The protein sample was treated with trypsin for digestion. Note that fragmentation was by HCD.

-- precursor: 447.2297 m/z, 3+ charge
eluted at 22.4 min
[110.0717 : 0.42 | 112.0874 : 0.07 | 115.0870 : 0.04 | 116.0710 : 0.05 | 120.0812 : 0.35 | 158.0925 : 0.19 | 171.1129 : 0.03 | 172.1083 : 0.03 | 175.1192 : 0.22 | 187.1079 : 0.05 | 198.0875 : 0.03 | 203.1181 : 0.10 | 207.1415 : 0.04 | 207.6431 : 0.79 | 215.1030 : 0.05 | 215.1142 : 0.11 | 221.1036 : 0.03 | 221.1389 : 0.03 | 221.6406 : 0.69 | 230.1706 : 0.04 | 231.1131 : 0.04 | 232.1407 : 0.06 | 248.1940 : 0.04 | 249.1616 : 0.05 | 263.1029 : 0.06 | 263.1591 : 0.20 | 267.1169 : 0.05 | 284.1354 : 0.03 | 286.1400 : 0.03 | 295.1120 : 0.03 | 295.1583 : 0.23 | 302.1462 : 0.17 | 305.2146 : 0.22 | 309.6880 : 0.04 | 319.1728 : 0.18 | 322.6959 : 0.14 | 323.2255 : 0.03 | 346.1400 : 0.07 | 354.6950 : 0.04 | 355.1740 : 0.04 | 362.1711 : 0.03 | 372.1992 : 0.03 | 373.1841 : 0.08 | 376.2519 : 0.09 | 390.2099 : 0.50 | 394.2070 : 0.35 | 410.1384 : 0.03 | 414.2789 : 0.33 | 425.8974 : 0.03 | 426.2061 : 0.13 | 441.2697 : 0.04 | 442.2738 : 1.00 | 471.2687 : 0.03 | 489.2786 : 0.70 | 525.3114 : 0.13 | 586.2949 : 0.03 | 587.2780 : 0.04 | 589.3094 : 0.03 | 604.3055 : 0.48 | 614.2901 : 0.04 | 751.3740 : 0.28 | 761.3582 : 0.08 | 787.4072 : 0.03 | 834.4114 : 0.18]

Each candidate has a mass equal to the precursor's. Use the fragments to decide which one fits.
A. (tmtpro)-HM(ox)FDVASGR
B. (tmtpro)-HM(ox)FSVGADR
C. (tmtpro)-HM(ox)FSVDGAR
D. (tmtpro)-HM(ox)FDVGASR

Answer: A
Looking at matched b and y ions, we get 12 for A, 7 for B, 7 for C and 10 for D.

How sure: near certain, 99%
Fragment assignments:
mz,ion
110.07,Imm-H
112.09,Imm-R-NH3
120.08,Imm-F
158.09,y1-NH3
171.11,internal VA
175.12,y1
187.11,internal DV-CO
215.10,internal DV
215.11,y2-NH3
221.64,b1^2
232.14,y2
263.10,internal FD
267.12,internal M(ox)F-CO
286.14,internal DVA
295.11,internal M(ox)F
295.16,b2^2
302.15,y3-NH3
305.21,tag ion
319.17,y3
362.17,internal FDV
372.20,y4-H2O
373.18,y4-NH3
390.21,y4
410.14,internal M(ox)FD
414.28,a1
425.90,prec-CH4SO^3
426.21,b4^2
442.27,b1
471.27,y5-H2O
489.28,y5
525.31,b2-CH4SO
586.29,y6-H2O
587.28,y6-NH3
589.31,b2
604.31,y6
751.37,y7
787.41,b4-CH4SO
834.41,y8-CH4SO